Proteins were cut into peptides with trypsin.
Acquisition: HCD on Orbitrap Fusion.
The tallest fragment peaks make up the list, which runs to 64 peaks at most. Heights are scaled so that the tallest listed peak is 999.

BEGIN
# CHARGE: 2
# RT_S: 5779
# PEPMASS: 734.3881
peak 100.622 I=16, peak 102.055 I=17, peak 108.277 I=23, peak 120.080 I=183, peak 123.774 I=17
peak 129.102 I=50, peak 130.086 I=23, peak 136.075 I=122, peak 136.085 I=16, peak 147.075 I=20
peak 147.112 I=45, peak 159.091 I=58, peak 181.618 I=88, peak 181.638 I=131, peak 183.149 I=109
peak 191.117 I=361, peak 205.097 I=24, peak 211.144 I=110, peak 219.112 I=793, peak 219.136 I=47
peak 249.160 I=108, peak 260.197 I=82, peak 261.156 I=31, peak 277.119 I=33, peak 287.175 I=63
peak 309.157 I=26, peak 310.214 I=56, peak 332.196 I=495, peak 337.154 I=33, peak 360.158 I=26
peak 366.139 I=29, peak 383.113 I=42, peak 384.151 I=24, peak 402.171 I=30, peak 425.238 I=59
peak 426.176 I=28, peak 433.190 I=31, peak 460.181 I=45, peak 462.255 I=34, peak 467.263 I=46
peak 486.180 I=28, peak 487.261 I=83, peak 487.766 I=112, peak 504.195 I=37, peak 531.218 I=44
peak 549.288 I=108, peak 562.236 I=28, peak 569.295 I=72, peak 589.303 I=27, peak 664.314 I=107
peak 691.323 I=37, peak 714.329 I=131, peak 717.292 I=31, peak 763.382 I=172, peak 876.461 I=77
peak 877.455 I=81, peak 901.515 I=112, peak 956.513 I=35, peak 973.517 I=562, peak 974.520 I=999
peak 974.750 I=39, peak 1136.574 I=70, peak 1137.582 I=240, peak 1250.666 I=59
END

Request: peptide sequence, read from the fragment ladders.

The precursor ion (m/z 734.3881, charge 2+) has a neutral mass of 1466.762 Da.

Beginning at water plus a proton (19.018), read the y ions from the C-terminus:
y1 147.112: +128.094 = K
y2 260.197: +113.085 = L/I
y4 462.255: +202.058 = a gap that may be A + M, or C + V, or D + S (this step gives no order)
y5 549.288: +87.033 = S
y6 664.314: +115.026 = D
y7 763.382: +99.068 = V
y8 876.461: +113.079 = L/I
y9 973.517: +97.056 = P
y10 1136.574: +163.057 = Y
End of the y ladder to MH+: 331.19 = residues not identified by this step

b fragments, read from the N-terminus, starting with one proton (1.007):
b2 219.112: +218.105 = a gap that may be A + F (this step gives no order)
b3 332.196: +113.084 = L/I

Partial sequence: [gap 218.105]LYPLVDS[gap 202.058]LK. L stands for leucine or isoleucine, which have the same mass.

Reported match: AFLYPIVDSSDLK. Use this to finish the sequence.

218.105 Da is AF, whose residues add up to 218.106.
202.058 Da is SD, whose residues add up to 202.059.
Total: 1466.766 Da calculated, 1466.762 Da from the precursor.

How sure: 99%
Ion assignments: 147.112 [y(1)] | 260.197 [y(2)] | 462.255 [y(4)] | 549.288 [y(5)] | 664.314 [y(6)] | 763.382 [y(7)] | 876.461 [y(8)] | 973.517 [y(9)] | 487.261 [y(9)++] | 1136.574 [y(10)] | 219.112 [b(2)] | 332.196 [b(3)] | 129.102 [y(1)-H2O] | 130.086 [y(1)-NH3] | 191.117 [a(2)] | 183.149 [internal-PI-CO] | 211.144 [internal-PI] | 310.214 [internal-PIV] | 425.238 [internal-PIVD] | 120.080 [imm(F)] | 136.075 [imm(Y)]